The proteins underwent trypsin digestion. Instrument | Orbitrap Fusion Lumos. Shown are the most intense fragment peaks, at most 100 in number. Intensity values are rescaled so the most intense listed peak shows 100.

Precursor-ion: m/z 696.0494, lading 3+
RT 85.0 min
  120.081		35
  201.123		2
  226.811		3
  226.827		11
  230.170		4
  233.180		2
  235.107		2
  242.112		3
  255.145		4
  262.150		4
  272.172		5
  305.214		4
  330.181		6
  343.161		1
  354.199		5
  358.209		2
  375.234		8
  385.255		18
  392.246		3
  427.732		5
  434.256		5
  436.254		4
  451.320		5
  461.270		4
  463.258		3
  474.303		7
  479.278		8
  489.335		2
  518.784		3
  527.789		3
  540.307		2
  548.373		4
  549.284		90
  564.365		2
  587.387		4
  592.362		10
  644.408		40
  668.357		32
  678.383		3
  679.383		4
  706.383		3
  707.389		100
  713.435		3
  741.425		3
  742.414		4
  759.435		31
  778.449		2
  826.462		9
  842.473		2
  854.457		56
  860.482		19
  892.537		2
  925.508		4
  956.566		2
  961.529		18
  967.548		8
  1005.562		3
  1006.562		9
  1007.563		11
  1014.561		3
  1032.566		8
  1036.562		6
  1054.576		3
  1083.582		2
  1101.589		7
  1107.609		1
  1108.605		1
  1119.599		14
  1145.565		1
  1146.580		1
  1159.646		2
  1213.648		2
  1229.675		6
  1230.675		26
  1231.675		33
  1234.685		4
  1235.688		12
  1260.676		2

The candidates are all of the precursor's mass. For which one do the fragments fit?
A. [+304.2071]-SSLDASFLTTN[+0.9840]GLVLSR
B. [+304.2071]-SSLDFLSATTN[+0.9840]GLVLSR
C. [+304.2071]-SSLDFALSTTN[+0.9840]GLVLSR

Candidate B, [+304.2071]-SSLDFLSATTN[+0.9840]GLVLSR. Count the b and y ions that match: 12 for A, 17 for B and 14 for C.

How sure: 99%
Fragment annotation: imm. F = 120.08; SL internal = 201.12; y2 = 262.15; intact tag = 305.21; y3-NH3 = 358.21; y3 = 375.23; b1 = 392.25; b2-H2O = 461.27; y4 = 474.30; b2 = 479.28; a3 = 564.37; y5 = 587.39; b3 = 592.36; y6 = 644.41; b4 = 707.39; y7-H2O = 741.43; y7-NH3 = 742.41; y7 = 759.44; a5 = 826.46; y8-H2O = 842.47; b5 = 854.46; y8 = 860.48; y9 = 961.53; b6 = 967.55; y10-H2O = 1014.56; y10 = 1032.57; b7-H2O = 1036.56; b7 = 1054.58; y11-H2O = 1101.59; b8-H2O = 1107.61; b8-H2O M+1 = 1108.61; y11 = 1119.60